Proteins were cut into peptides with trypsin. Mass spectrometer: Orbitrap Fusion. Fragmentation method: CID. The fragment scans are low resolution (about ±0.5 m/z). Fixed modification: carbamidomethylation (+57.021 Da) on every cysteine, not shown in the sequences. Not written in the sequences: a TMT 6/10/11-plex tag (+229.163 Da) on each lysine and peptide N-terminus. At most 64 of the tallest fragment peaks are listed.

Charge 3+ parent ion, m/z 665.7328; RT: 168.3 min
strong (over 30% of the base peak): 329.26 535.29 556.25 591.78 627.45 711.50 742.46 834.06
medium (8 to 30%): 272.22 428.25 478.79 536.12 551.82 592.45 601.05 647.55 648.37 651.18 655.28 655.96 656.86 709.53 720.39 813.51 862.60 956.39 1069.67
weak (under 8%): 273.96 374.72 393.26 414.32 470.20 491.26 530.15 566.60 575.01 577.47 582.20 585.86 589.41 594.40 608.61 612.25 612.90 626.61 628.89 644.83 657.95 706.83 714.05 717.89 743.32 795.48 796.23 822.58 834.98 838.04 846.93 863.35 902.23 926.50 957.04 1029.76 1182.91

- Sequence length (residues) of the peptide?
  Its length is 17 residues.

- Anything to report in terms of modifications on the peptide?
  No, nothing to report.

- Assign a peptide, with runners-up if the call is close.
  LSNGIIELIASVQVGPR
P(correct): 99%
Other contenders: none in contention

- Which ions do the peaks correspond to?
  y2 272.22; y3 329.26; y4 428.25; b7++ 478.79; b8++ 535.29; y5 556.25; b9++ 591.78; b10++ 627.45; y6 655.28; b12-H2O++ 711.50; b12++ 720.39; y7 742.46; y7 13C 743.32; y8-H2O 795.48; y8 813.51; b14++ 834.06; b15++ 862.60; y9 926.50; b7 956.39; b8 1069.67; b9 1182.91

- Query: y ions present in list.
  y2, y3, y4, y5, y6, y7, y8 and y9.

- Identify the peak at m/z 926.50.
  m/z 926.50 is assigned as y9, that is, the last 9 residues (IASVQVGPR), charge 1+.

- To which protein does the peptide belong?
  DUF4380 domain-containing protein (PAPYR_3142, A0ABQ8UMW6), residues 16 to 32.

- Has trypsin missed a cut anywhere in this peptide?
  None were missed.